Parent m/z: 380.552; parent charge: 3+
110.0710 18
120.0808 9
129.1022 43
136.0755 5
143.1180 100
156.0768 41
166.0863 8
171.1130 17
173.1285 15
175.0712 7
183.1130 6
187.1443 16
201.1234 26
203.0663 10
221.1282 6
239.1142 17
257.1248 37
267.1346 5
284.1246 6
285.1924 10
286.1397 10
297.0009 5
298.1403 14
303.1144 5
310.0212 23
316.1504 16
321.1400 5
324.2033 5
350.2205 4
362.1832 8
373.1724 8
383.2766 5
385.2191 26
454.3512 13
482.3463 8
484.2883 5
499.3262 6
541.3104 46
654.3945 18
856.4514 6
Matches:
- GLLSDIGVKTH	0.99
PTMs: none
Chemical formula: C50H86N14O16
Share of listed intensity explained: 71%
Bond coverage: 8 of 10
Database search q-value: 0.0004
Protein: Small ribosomal subunit protein uS9m (mrps-9, P34388)
Protein's organism: Caenorhabditis elegans
Peak labels: 156.0768 y1 | 257.1248 y2 | 385.2191 y3 | 484.2883 y4 | 541.3104 y5 | 654.3945 y6 | 856.4514 y8 | 171.1130 b2 | 239.1142 y2-H2O | 143.1180 a2 | 173.1285 int LS-CO | 175.0712 int SD-CO | 183.1130 int LS-H2O | 201.1234 int LS | 203.0663 int SD | 285.1924 int GVK | 286.1397 int DIG | 298.1403 int LSD-H2O | 316.1504 int LSD | 373.1724 int SDIG | 110.0710 imm(H)

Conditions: This sample is of Caenorhabditis elegans origin. Recorded for this sample: strain: syp-4::ha(ie29); gfp::cosa-1(meIs8); genotype: HA-tagged SYP-4, GFP-tagged COSA-1; material: meiotic nuclei from germline; time: young adult (48 hours after L1); medium: peptone-enriched nematode growth medium with E. coli OP50; treatment: bait: anti-HA antibody (SYP-4::HA); extract: anti-HA immunoprecipitation, in-gel digestion. Digestion was done with chymotrypsin.